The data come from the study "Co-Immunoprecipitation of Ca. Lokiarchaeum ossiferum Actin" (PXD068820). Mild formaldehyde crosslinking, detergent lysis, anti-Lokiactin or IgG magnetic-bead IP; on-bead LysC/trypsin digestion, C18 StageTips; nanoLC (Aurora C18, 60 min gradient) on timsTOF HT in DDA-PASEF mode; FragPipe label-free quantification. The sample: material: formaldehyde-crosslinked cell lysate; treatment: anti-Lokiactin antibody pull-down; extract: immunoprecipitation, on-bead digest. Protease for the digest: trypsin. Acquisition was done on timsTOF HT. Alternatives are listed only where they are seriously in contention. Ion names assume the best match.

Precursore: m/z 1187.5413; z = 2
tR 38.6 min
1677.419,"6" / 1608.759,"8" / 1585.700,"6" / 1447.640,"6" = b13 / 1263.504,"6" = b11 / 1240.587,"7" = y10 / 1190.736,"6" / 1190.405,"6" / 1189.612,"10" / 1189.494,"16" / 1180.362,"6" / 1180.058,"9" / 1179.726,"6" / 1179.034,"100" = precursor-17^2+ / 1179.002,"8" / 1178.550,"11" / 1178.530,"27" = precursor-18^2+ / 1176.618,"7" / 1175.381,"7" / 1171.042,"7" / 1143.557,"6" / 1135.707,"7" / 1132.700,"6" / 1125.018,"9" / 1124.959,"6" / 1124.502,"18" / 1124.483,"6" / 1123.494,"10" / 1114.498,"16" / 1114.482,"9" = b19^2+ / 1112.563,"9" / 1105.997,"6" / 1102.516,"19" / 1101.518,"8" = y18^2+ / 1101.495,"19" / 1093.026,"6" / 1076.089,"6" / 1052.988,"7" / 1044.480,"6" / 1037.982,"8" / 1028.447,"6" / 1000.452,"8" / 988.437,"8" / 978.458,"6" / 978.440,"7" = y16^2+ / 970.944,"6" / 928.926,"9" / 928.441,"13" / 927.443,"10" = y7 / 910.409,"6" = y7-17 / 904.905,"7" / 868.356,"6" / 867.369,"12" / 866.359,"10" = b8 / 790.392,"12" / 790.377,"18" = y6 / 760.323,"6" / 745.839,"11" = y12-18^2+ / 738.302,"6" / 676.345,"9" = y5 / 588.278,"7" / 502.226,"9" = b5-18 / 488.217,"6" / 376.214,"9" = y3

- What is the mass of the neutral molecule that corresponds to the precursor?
  2373.068 Da, where the mass equals 2 times (m/z − 1.00728).

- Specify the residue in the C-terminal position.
  The residue is lysine (K).

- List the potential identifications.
  1) GDVFTC(+57.02)SVMHEALHNHYTQK, 0.99

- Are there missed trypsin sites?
  The peptide contains none.